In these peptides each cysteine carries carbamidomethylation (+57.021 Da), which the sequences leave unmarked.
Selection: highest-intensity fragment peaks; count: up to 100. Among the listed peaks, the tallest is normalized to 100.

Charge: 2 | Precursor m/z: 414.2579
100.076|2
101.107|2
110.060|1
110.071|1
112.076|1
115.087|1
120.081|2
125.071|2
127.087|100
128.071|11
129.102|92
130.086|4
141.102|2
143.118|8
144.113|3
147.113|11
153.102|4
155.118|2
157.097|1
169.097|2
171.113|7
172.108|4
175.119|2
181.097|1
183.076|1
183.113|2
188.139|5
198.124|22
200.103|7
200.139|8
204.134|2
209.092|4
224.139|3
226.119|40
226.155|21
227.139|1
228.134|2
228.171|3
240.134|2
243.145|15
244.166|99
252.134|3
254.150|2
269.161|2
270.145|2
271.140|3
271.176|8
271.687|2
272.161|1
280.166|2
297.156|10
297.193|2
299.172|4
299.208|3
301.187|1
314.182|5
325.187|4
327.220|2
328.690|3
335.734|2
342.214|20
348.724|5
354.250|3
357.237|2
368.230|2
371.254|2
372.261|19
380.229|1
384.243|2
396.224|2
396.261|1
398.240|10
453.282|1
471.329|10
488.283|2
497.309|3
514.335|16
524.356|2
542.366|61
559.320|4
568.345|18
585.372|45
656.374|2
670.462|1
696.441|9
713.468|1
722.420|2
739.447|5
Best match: (carb)-AKAAAKPK (prob. 99%)
Mods: carbamylation on the N-terminus
Error: -1.5 ppm
Bonds covered: 6 of 7
Source protein: Histone H1.5 (H1-5, P16401)
Location: 177-184
Species: Homo sapiens
Neutral mass: 826.501 Da
Residues the ladder does not order: none
Ions assigned: 101.107 [imm(K)]; 129.102 [y1-18]; 130.086 [y1-17]; 147.113 [y1]; 226.119 [b2-17]; 226.155 [y2-18]; 227.139 [y2-17]; 243.145 [b2]; 244.166 [y2]; 271.176 [internal-KAA]; 297.156 [b3-17]; 297.193 [internal-AKP]; 314.182 [b3]; 342.214 [internal-KAAA]; 348.724 [y7-17(2+)]; 354.250 [y3-18]; 357.237 [y7(2+)]; 368.230 [internal-AAKP]; 372.261 [y3]; 497.309 [y5-17]; 514.335 [y5]; 568.345 [y6-17]; 585.372 [y6]; 696.441 [y7-17]; 713.468 [y7]

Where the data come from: Sample species: Homo sapiens. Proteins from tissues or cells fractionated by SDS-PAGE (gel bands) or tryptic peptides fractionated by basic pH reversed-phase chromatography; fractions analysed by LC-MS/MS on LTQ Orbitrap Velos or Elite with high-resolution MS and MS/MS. Sample details: clinical group: histologically normal; time: adult; material: CD4+ T cells; extract: SDS-PAGE gel protein fractionation; method: gel fractionation, LTQ Orbitrap Velos; fraction: 09. Enzymatic digestion was performed using trypsin. The fragmentation method was HCD.